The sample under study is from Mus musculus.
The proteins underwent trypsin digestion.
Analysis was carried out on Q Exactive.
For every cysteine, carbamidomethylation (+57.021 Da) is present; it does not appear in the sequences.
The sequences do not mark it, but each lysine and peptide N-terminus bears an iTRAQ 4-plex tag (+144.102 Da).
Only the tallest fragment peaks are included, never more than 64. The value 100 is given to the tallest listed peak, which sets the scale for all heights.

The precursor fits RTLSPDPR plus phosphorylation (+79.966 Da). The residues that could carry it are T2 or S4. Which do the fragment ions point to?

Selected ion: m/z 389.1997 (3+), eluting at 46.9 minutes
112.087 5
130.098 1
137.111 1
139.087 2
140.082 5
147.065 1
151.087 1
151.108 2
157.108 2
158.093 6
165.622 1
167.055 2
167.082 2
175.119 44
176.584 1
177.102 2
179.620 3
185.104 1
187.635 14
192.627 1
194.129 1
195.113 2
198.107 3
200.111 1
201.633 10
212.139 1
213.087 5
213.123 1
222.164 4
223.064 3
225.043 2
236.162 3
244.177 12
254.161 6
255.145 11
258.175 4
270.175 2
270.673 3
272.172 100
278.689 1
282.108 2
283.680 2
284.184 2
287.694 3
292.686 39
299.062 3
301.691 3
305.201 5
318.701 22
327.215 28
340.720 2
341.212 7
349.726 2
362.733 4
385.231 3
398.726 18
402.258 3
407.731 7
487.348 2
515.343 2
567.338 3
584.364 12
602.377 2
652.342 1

S4 fits b2++ at 201.633, b3++ at 258.175 and b2 at 402.258; the alternative, T2, fails to. The site is S4, that is, RTLS(ph)PDPR.

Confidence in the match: secure
Peak assignments: imm. R-NH3 112.087, b1++ 151.108, y1-H2O 157.108, y1-NH3 158.093, y1 175.119, b2-H2O++ 192.627, b2++ 201.633, internal-PD 213.087, y2-H2O 254.161, y2-NH3 255.145, b3++ 258.175, y2 272.172, b4-H3PO4++ 292.686, b5-H3PO4++ 341.212, b2-NH3 385.231, b6-H3PO4++ 398.726, b2 402.258, a3 487.348, b3 515.343, b4-H3PO4 584.364